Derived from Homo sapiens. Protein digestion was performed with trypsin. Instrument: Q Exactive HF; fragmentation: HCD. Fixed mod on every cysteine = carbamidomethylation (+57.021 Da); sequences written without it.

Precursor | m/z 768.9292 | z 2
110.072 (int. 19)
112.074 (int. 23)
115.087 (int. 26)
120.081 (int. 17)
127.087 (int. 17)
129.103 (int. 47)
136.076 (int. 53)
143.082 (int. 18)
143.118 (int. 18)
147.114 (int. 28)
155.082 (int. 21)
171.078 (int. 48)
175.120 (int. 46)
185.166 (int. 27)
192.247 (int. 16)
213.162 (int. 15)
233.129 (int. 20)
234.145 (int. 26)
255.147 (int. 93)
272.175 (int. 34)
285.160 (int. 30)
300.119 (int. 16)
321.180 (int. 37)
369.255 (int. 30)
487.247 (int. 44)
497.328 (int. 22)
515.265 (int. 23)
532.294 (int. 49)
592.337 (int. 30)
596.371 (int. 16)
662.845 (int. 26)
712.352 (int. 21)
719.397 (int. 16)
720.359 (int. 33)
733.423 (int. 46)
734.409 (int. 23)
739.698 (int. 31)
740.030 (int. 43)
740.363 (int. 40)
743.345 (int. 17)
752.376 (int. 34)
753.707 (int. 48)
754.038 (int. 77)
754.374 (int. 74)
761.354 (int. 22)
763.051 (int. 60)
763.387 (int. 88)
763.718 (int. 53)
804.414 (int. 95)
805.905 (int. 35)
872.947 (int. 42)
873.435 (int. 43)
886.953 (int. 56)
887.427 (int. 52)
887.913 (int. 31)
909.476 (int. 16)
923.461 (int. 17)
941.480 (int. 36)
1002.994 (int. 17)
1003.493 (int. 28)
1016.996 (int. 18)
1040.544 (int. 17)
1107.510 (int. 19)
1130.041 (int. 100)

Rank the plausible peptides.
VLK[Formyl]QVHPDTGISSK
ID confidence: very likely, 90%

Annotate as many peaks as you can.
804.414 = y8; 129.103 = y1-H2O; 733.423 = b6; 321.180 = y3; 941.480 = y9; 369.255 = b3; 592.337 = y6; 147.114 = y1; 185.166 = a2; 234.145 = y2; 662.845 = y12^2+; 515.265 = b9-NH3^2+; 110.072 = imm(H); 1040.544 = y10; 923.461 = y9-H2O; 596.371 = b5; 719.397 = y13^2+; 213.162 = b2